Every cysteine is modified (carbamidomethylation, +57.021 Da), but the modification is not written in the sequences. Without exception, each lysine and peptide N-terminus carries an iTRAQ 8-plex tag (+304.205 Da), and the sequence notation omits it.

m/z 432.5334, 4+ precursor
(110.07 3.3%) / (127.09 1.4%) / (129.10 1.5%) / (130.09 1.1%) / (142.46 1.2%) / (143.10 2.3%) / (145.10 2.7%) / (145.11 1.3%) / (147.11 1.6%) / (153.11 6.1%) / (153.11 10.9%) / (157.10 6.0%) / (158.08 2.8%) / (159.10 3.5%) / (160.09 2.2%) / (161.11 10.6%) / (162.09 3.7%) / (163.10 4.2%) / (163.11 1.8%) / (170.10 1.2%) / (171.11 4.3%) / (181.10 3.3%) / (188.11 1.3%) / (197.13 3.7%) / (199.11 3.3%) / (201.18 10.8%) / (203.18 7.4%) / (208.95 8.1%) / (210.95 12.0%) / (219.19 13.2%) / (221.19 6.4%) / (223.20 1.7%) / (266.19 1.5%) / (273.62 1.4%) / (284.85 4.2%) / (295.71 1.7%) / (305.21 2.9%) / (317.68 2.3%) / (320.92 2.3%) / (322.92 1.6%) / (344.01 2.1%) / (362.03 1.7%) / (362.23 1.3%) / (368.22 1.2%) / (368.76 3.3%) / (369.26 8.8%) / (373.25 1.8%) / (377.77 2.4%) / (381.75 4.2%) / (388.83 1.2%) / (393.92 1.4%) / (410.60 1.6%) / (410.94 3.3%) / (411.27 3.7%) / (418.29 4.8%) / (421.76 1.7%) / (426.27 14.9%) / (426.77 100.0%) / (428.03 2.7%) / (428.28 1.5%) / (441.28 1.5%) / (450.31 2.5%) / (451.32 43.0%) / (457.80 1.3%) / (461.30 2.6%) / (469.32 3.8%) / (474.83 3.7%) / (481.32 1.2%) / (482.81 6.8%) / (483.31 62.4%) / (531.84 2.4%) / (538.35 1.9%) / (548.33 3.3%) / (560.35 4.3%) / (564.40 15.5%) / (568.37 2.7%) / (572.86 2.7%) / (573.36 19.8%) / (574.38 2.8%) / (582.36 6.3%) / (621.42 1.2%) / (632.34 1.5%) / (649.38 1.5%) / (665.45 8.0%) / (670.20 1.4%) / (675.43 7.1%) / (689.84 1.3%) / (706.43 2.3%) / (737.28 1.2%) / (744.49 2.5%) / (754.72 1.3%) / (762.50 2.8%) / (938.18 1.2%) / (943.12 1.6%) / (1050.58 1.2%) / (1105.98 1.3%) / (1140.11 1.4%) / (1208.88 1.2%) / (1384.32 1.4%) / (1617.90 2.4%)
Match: KDLPTLK
Estimated confidence: 99%
Close rivals: none found
Calculated monoisotopic mass: 1726.1121 Da
Intensity explained: 52%
Backbone bonds with an ion: 6 of 6
Stretches of unproven order: none
Identified fragments:
171.11 PT-CO internal
181.10 PT-H2O internal
199.11 PT internal
305.21 whole tag
369.26 b1^2
381.75 y4^2
426.77 b2^2
428.03 p-H2O^4
428.28 p-H2O^4 13C
451.32 y1
483.31 b3^2
531.84 b4^2
564.40 y2
573.36 b5-H2O^2
582.36 b5^2
665.45 y3
744.49 y4-H2O
762.50 y4

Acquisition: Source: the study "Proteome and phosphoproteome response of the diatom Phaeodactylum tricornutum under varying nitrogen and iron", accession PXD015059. The sample under study is from Phaeodactylum tricornutum. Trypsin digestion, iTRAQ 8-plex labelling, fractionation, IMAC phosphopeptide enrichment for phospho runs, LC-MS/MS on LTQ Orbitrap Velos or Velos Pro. The sample: material: cells; fraction: fraction 1. Instrument for these spectra: LTQ Orbitrap Velos.